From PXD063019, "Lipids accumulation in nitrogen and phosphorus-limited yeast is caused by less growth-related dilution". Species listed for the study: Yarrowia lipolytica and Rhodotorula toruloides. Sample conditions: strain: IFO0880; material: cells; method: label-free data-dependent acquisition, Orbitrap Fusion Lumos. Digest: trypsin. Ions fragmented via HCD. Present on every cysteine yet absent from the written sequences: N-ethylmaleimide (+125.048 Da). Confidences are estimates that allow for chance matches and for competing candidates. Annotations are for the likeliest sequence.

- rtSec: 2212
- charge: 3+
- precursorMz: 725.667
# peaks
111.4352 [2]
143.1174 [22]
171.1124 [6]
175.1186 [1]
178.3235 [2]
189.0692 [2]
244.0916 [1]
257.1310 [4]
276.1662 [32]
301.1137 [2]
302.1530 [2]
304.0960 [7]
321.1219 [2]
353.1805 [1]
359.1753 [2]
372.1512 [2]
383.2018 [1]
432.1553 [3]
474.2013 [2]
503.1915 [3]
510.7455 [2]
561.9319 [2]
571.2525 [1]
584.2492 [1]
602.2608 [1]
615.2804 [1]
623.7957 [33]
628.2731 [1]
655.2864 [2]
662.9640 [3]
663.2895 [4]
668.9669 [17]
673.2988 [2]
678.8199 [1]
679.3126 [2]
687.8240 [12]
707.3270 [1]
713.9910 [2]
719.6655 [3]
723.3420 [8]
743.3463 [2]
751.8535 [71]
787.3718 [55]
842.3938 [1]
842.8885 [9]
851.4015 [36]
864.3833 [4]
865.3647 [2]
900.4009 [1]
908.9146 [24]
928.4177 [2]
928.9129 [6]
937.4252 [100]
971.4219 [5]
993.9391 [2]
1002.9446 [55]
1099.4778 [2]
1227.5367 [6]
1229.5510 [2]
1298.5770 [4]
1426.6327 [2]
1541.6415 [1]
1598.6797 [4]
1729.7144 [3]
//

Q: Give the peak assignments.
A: 937.4252: y18^2, 751.8535: y14^2, 1002.9446: y19^2, 787.3718: y15^2, 851.4015: y16^2, 623.7957: y11^2, 276.1662: y2, 908.9146: y17^2, 143.1174: a2, 668.9669: y19^3, 687.8240: y12^2, 842.8885: y16-17^2, 723.3420: y13^2, 304.0960: int(MGD), 171.1124: b2, 928.9129: y18-17^2, 864.3833: y8, 432.1553: int(MGDQ), 719.6655: parent-18^3, 510.7455: y9^2, 993.9391: y19-18^2, 673.2988: b7, 474.2013: b5, 1229.5510: y11-17, 302.1530: b3, 189.0692: int(MG), 301.1137: int(GDQ), 679.3126: y12-17^2, 928.4177: y18-18^2, 655.2864: b7-18, 359.1753: b4, 372.1512: int(GDQA), 743.3463: y14-17^2, 602.2608: b6, 678.8199: y12-18^2, 244.0916: int(DQ), 615.2804: y11-17^2, 900.4009: y17-17^2, 842.3938: y16-18^2, 175.1186: y1, 383.2018: int(PER), 584.2492: b6-18

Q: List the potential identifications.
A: GIMGDQAGAQPERPSTGMDTR
Probability: 0.99